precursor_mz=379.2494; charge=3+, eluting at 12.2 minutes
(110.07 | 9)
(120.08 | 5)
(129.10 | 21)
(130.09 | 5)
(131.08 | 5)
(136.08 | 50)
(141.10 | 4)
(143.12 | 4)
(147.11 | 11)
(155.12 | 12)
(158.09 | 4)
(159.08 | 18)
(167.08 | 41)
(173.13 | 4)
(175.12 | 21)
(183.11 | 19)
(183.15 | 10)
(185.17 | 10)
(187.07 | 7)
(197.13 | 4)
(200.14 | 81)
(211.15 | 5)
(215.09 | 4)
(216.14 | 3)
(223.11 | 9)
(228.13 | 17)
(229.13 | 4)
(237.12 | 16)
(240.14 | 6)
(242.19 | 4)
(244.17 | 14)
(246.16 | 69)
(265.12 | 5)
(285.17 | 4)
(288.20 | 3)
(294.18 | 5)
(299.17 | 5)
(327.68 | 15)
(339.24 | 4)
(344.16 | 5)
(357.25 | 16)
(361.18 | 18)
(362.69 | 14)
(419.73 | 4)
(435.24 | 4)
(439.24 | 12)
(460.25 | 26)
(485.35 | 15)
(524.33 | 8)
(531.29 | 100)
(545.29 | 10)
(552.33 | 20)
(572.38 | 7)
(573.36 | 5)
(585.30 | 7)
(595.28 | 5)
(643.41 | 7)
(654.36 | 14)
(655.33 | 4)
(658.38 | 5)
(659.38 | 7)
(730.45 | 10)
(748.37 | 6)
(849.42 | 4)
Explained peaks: 147.11 y(1) +K | 485.35 y(4) +PLK | 285.17 b(2) +RQ | 439.24 b(4) +PG | 552.33 b(5) +L | 129.10 y(1)-18 | 130.09 y(1)-17 | 730.45 b(7)-18
Sequence: RQPGLVPLKK
Reliability: good, 90%
Formula: C52H94N16O12; Theoretical neutral mass: 1134.7237 Da; Precursor error: +2.3 ppm; Cleavages seen: 5 of 9; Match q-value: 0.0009; Taxon: Bos taurus; Observed mass: 1134.726 Da; Residues the ladder does not order: R1-Q2, P3-G4, P7-K9

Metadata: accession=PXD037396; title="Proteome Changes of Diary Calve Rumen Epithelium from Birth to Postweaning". The biological material was derived from Bos taurus. Sample details: strain: Holstein; material: rumen epithelium. Protease for the digest: trypsin. Data were collected with HCD fragmentation on Q Exactive HF.